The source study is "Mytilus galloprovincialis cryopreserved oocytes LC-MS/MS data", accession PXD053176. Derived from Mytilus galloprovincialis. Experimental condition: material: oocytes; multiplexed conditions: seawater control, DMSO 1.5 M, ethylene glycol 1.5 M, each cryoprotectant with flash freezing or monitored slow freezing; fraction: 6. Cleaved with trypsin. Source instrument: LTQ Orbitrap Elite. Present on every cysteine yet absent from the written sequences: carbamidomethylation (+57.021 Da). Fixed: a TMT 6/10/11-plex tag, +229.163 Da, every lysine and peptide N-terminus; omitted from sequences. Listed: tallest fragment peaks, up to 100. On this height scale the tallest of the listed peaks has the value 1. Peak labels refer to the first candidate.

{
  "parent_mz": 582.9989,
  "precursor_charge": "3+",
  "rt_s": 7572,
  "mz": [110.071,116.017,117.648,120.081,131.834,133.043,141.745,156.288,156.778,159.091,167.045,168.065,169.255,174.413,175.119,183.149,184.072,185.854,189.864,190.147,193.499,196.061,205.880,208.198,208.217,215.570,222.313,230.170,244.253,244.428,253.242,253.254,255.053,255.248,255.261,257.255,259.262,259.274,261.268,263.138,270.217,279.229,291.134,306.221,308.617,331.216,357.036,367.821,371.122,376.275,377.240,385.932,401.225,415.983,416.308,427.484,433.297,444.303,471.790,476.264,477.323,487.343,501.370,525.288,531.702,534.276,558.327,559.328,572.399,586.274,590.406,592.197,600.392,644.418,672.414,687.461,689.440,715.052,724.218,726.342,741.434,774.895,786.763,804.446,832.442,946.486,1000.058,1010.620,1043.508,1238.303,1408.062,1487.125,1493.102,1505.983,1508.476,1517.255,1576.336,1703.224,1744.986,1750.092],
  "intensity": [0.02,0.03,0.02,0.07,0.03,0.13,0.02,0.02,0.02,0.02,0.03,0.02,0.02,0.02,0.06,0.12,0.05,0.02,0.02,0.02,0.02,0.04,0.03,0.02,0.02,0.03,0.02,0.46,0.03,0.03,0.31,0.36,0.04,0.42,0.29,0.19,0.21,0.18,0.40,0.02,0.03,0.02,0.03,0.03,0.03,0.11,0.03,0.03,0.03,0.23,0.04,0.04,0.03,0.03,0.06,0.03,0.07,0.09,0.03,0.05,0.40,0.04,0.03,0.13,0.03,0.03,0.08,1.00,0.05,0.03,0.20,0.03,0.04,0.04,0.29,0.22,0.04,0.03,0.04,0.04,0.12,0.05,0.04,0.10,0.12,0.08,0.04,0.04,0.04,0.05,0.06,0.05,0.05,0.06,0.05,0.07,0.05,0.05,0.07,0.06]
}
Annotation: 133.04 imm. C(cam); 230.17 tag ion; 331.22 b1; 376.28 y1; 416.31 a2; 444.30 b2; 477.32 y2; 559.33 b3; 572.40 y3-H2O; 590.41 y3; 644.42 a4; 672.41 b4; 687.46 y4; 804.45 a5; 832.44 b5; 946.49 b6; 1043.51 b7-NH3
Possible peptides:
1) TIDLCNNPLTK (confident, 99%)
Calculated mass: 1745.9752 Da | Mass error: -0.2 ppm | Explained intensity: 40% | Bond coverage: 10 of 10 | Source protein: UDP-glucose:glycoprotein glucosyltransferase (MGAL_10B055210, A0A8B6CDP2) | Organism: Mytilus galloprovincialis | Precursor neutral mass: 1745.975 Da | Order not fixed by the main ion series: none